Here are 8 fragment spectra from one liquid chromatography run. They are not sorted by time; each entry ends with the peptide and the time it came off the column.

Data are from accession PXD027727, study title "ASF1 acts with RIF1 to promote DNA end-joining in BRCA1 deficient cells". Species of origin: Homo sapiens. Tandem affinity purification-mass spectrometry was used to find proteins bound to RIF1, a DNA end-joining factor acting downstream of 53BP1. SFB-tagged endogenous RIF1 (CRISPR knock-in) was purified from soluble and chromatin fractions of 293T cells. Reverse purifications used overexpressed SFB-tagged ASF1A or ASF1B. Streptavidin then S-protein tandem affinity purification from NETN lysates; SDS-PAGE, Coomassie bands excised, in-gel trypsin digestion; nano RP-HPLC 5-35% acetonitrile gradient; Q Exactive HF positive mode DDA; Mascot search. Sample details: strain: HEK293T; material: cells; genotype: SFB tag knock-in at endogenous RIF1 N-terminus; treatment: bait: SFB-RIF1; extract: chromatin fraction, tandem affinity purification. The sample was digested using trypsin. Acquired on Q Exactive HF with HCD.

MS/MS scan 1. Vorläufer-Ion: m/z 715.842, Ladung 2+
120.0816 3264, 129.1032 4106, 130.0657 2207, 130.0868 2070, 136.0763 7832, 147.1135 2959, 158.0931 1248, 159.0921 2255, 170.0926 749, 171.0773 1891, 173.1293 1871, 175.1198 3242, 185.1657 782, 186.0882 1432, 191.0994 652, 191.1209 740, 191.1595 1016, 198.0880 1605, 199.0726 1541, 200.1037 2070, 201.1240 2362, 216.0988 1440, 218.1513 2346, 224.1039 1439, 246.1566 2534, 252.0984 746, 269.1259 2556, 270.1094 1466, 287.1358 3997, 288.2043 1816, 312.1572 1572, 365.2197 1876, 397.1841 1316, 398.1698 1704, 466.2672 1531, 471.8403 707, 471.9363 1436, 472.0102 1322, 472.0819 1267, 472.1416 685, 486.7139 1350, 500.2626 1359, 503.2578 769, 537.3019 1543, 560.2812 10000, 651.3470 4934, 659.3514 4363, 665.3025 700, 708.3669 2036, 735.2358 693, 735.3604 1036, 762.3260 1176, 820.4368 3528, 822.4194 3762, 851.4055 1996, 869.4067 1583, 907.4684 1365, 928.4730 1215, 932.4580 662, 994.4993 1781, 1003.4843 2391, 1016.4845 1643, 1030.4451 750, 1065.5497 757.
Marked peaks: 147.11 (y1 +K); 218.15 (y2 +A); 365.22 (y3 +F); 466.27 (y4 +T); 537.30 (y5 +A); 651.35 (y6 +N); 869.41 (y7 +W[+31.9898]); 1016.48 (y8 +F); 216.10 (b2 +QS); 287.14 (b3 +A); 129.10 (y1-H2O); 130.09 (y1-NH3); 201.12 (y2-NH3); 851.41 (y7-H2O); 198.09 (b2-H2O); 199.07 (b2-NH3); 269.13 (b3-H2O); 270.11 (b3-NH3); 397.18 (b4-H2O); 398.17 (b4-NH3); 762.33 (b6-H2O); 120.08 (Imm-F); 159.09 (Imm-W)
Peptide call: QSAQFW[+31.9898]NATFAK
Confidence: 90%
Retention time: 49.3 min

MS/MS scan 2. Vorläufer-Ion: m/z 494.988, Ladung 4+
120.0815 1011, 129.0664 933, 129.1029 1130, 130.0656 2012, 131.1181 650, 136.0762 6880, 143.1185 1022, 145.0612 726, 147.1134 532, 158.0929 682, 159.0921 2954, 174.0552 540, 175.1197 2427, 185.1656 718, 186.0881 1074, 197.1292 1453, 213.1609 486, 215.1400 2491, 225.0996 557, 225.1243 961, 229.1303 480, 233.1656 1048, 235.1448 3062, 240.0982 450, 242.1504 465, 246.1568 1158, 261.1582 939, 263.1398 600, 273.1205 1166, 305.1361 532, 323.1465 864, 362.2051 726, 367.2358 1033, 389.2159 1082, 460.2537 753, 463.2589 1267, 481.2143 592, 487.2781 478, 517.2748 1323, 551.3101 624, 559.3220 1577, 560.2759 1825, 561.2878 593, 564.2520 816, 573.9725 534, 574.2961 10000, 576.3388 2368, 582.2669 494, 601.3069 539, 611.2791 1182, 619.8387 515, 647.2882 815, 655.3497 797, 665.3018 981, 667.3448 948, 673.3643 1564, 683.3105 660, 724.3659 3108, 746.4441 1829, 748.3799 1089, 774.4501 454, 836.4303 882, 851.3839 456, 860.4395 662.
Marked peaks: 175.12 (y1 +R); 246.16 (y2 +A); 389.22 (y3 +E[+14.0157]); 460.25 (y4 +A); 517.27 (y5 +G); 574.30 (y6 +G); 673.36 (y7 +V); 836.43 (y8 +Y); 186.09 (b2 +NA); 323.15 (b3 +H); 481.21 (b5 +SA); 582.27 (b6 +T); 683.31 (b7 +T); 229.13 (y2-NH3); 655.35 (y7-H2O); 305.14 (b3-H2O); 564.25 (b6-H2O); 665.30 (b7-H2O); 851.38 (b8-H2O); 158.09 (a2); 129.07 (internal GA); 145.06 (internal SG); 225.10 (internal HS); 235.14 (internal YV-CO); 263.14 (internal YV); 273.12 (internal SGQ); 136.08 (Imm-Y); 159.09 (Imm-W)
Peptide call: NAHSATTWSGQYVGGAE[+14.0157]AR
Confidence: 90%
Retention time: 44.7 min

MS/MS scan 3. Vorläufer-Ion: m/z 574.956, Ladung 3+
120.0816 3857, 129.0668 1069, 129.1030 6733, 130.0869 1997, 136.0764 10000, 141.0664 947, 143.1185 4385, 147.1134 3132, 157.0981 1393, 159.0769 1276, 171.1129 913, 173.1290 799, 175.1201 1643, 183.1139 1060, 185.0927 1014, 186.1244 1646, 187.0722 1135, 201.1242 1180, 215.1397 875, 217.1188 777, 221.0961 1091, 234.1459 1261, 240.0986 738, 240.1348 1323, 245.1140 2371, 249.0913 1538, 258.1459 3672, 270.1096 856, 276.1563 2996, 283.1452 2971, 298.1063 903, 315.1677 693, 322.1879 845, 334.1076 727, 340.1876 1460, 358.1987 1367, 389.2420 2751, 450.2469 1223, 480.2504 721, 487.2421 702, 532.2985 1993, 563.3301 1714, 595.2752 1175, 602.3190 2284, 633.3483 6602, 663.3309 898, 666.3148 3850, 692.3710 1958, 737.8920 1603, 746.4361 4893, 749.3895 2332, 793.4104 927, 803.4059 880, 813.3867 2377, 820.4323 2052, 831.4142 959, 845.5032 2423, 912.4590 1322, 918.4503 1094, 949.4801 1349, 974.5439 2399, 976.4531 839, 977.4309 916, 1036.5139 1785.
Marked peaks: 147.11 (y1 +K); 276.16 (y2 +E); 389.24 (y3 +I); 532.30 (y4 +E[+14.0157]); 633.35 (y5 +T); 746.44 (y6 +I); 845.50 (y7 +V); 974.54 (y8 +E); 737.89 (y13^2); 249.09 (b2 +M[+15.9949]T); 977.43 (b9); 129.10 (y1-H2O); 130.09 (y1-NH3); 258.15 (y2-H2O); 185.09 (b2-CH4SO); 221.10 (a2); 315.17 (internal EGK); 340.19 (internal ITE[+14.0157]-H2O); 358.20 (internal ITE[+14.0157]); 487.24 (internal TE[+14.0157]IE)
Peptide call: M[+15.9949]TGEEGKEVITE[+14.0157]IEK
Confidence: 90%
Retention time: 50.6 min

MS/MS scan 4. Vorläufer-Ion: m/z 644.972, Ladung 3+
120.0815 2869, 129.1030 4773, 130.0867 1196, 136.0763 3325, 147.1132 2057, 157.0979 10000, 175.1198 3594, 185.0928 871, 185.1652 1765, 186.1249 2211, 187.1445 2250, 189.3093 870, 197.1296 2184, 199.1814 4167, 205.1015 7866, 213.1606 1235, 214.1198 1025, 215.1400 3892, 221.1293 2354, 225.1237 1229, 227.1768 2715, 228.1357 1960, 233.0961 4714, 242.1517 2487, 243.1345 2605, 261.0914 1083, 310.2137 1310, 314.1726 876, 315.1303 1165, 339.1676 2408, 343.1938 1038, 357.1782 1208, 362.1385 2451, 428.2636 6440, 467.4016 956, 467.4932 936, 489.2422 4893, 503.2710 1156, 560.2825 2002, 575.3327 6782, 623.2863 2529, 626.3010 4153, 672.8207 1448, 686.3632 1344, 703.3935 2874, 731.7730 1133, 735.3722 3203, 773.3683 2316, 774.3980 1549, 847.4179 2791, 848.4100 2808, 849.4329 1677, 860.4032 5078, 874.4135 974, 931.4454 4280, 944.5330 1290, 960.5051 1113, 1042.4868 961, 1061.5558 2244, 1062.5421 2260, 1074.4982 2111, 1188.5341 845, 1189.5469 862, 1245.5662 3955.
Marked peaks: 175.12 (y1 +R); 489.24 (y4 +GQE); 626.30 (y5 +H); 773.37 (y6 +F); 860.40 (y7 +S); 931.45 (y8 +A); 1074.50 (y9 +E[+14.0157]); 1188.53 (y10 +N); 1245.57 (y11 +G); 623.29 (y11^2); 672.82 (y12^2 +V); 233.10 (b2 +TM); 362.14 (b3 +E); 205.10 (a2); 315.13 (internal GNE[+14.0157]); 339.17 (internal ELN-H2O); 357.18 (internal ELN); 120.08 (Imm-F); 1189.55 (y10 isotope)
Peptide call: TMELNVGNE[+14.0157]ASFHGQER
Confidence: 90%
Retention time: 53.7 min

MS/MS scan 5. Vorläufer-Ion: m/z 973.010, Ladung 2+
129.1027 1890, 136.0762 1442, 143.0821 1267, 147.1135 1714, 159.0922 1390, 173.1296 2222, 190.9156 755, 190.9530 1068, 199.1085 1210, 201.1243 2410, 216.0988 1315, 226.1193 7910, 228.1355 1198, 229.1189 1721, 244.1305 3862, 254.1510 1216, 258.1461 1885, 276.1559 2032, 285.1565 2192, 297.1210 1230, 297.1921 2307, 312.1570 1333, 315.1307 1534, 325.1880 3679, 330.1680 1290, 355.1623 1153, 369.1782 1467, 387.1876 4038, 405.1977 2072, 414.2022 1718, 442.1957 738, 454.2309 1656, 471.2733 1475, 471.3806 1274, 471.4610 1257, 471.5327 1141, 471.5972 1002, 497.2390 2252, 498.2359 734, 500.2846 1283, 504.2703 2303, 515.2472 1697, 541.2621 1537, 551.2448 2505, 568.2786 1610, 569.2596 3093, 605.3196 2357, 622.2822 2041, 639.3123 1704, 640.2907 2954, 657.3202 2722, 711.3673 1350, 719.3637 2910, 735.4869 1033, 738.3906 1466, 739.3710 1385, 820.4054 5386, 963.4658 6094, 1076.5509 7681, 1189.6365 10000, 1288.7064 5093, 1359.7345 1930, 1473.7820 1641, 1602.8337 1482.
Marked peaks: 147.11 (y1 +K); 276.16 (y2 +E); 405.20 (y3 +E); 504.27 (y4 +V); 605.32 (y5 +T); 719.36 (y6 +N); 820.41 (y7 +T); 963.47 (y8 +E[+14.0157]); 1076.55 (y9 +L); 1189.64 (y10 +L); 1288.71 (y11 +V); 1359.73 (y12 +A); 1473.78 (y13 +N); 1602.83 (y14 +E); 143.08 (b2 +AA); 244.13 (b3 +T); 657.32 (b7); 129.10 (y1-H2O); 258.15 (y2-H2O); 387.19 (y3-H2O); 226.12 (b3-H2O); 325.19 (b4-H2O); 454.23 (b5-H2O); 568.28 (b6-H2O); 569.26 (b6-NH3); 639.31 (b7-H2O); 640.29 (b7-NH3); 738.39 (b8-H2O); 739.37 (b8-NH3); 173.13 (internal TV-CO); 201.12 (internal TV); 216.10 (internal TN); 229.12 (internal VE); 285.16 (internal NAV); 297.12 (internal ENA-H2O); 312.16 (internal TVE-H2O); 315.13 (internal ENA); 330.17 (internal TVE); 414.20 (internal VENA)
Peptide call: AATVENAVLLE[+14.0157]TNTVEEK
Confidence: 90%
Retention time: 72.7 min

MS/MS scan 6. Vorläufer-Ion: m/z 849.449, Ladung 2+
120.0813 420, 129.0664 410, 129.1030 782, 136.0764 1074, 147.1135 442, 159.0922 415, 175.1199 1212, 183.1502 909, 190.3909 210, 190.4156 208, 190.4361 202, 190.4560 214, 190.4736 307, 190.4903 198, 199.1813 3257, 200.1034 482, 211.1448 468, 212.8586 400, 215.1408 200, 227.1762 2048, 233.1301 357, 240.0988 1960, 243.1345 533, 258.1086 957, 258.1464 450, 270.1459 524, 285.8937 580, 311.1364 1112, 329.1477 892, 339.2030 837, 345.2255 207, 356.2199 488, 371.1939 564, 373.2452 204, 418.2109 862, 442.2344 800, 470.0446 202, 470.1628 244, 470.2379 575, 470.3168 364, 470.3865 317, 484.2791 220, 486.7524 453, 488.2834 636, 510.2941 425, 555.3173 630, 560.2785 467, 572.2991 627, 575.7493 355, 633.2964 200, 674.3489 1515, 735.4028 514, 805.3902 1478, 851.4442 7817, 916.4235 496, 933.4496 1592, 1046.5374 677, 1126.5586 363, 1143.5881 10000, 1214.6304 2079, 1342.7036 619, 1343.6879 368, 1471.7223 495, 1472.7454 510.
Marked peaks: 175.12 (y1 +R); 345.23 (y3 +AV); 488.28 (y4 +E[+14.0157]); 674.35 (y6 +GE); 805.39 (y7 +M); 933.45 (y8 +Q); 1046.54 (y9 +I); 1143.59 (y10 +P); 572.30 (y10^2); 1214.63 (y11 +A); 1471.72 (y13 +EQ); 227.18 (b2 +LI); 356.22 (b3 +E); 484.28 (b4 +Q); 555.32 (b5 +A); 916.42 (y8-NH3); 1126.56 (y10-NH3); 199.18 (a2); 183.15 (internal PI-CO); 200.10 (internal QA); 211.14 (internal PI); 215.14 (internal IE-CO); 240.10 (internal EQ-H2O); 243.13 (internal IE); 258.11 (internal EQ); 311.14 (internal EQA-H2O); 329.15 (internal EQA); 339.20 (internal PIQ); 371.19 (internal IEQ); 442.23 (internal IEQA)
Peptide call: LIEQAPIQMGEE[+14.0157]AVR
Confidence: 85%
Retention time: 62.4 min

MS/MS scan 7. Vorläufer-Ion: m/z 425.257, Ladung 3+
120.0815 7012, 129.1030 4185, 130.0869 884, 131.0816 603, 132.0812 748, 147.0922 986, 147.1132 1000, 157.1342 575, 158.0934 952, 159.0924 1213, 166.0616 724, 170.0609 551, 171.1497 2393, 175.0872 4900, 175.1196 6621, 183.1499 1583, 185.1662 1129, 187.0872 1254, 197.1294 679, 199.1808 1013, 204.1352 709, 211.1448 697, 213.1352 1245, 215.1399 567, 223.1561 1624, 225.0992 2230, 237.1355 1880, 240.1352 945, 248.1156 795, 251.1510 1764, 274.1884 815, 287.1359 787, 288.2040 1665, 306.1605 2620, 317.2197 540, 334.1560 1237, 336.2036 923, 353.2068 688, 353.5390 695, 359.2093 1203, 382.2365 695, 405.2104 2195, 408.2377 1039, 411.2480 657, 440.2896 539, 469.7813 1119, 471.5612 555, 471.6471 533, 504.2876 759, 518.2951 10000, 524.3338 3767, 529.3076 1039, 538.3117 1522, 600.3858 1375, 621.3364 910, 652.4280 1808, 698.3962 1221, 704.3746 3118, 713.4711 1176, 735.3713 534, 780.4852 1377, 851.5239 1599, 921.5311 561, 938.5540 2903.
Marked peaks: 175.12 (y1 +R); 288.20 (y2 +L); 213.14 (y3^2 +H); 524.33 (y4 +V); 652.43 (y5 +K); 780.49 (y6 +Q); 851.52 (y7 +A); 938.55 (y8 +S); 469.78 (y8^2); 538.31 (y9^2 +H); 359.21 (y9^3); 336.20 (b3 +VVH); 158.09 (y1-NH3); 408.24 (y3-NH3); 382.24 (y6-NH3^2); 921.53 (y8-NH3); 529.31 (y9-H2O^2); 171.15 (a2); 287.14 (internal SAQ)
Peptide call: VVHSAQKVHLR
Confidence: 99%
Retention time: 56.0 min

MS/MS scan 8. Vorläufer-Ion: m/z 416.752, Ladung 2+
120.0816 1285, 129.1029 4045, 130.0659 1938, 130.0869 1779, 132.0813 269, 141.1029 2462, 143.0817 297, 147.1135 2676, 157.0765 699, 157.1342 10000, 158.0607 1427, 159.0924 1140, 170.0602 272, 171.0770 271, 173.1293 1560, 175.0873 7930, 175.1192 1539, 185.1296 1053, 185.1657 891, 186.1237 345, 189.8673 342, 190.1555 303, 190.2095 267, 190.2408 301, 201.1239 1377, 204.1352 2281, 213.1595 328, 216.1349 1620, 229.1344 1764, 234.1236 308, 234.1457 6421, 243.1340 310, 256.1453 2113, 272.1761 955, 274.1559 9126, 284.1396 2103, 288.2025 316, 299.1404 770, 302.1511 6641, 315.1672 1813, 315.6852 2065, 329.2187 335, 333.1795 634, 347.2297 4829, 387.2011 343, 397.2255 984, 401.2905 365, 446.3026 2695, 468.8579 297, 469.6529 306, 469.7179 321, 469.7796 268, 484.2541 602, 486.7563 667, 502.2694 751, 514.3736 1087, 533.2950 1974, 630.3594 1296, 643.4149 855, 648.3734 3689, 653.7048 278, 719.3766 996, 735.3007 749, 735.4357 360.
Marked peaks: 147.11 (y1 +K); 234.15 (y2 +S); 347.23 (y3 +I); 446.30 (y4 +V); 648.37 (y5 +W[+15.9949]); 185.13 (b2 +AL); 387.20 (b3 +W[+15.9949]); 129.10 (y1-H2O); 130.09 (y1-NH3); 216.13 (y2-H2O); 329.22 (y3-H2O); 630.36 (y5-H2O); 315.69 (y5-H2O^2); 157.13 (a2); 502.27 (internal W[+15.9949]VIS); 159.09 (Imm-W)
Peptide call: ALW[+15.9949]VISK
Confidence: 90%
Retention time: 50.9 min